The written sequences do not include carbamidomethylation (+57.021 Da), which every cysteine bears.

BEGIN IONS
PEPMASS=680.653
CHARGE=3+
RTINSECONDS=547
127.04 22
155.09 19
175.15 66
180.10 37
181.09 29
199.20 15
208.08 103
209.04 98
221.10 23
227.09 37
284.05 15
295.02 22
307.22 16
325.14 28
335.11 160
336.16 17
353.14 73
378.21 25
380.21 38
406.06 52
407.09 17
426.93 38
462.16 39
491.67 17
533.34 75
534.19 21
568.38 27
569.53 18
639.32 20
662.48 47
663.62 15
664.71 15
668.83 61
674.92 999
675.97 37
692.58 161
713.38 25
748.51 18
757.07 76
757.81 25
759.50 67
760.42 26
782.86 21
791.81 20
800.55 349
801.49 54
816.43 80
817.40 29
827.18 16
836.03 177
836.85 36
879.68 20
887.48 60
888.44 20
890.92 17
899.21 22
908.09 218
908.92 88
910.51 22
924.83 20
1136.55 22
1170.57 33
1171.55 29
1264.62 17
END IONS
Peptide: QPGSASEGRGPEAGPEAASER
Posterior probability: 0.99
Molecular formula: C81H130N28O34
Calculated monoisotopic mass: 2038.9304 Da
Matched intensity: 69%
Cleavages seen: 13 of 20
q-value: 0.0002
Precursor neutral mass: 2038.937 Da
Order not fixed by the main ion series: Q1-P2, G8-R9, G10-E12, A17-E20
Peak assignments: {"175.15": "y1", "208.08": "b2-H2O", "353.14": "b4-NH3", "380.21": "y7 2+", "533.34": "y5", "534.19": "y5 isotope", "568.38": "b12-H2O 2+", "639.32": "b7-H2O", "662.48": "y6", "663.62": "y6 isotope", "674.92": "precursor-H2O 3+", "692.58": "y14 2+", "757.07": "y15 2+", "759.50": "y7", "760.42": "y7 isotope", "800.55": "y16 2+", "816.43": "y8", "817.40": "y8 isotope", "836.03": "y17 2+", "879.68": "y18 2+", "887.48": "y9", "888.44": "y9 isotope", "908.09": "y19 2+", "1136.55": "b12-NH3", "1170.57": "y12", "1171.55": "y12 isotope"}

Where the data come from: Organism(s): Sus scrofa domesticus. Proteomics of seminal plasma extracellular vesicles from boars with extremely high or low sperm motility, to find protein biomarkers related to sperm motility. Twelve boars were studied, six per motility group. Sample conditions: strain: Yorkshire; material: seminal plasma extracellular vesicles; extract: ultracentrifugation-isolated vesicles, urea lysis, FASP trypsin digest. The peptides come from proteins digested with trypsin. Instrument: Orbitrap Fusion; fragmentation: HCD. Fragment m/z values are accurate only to about 0.5.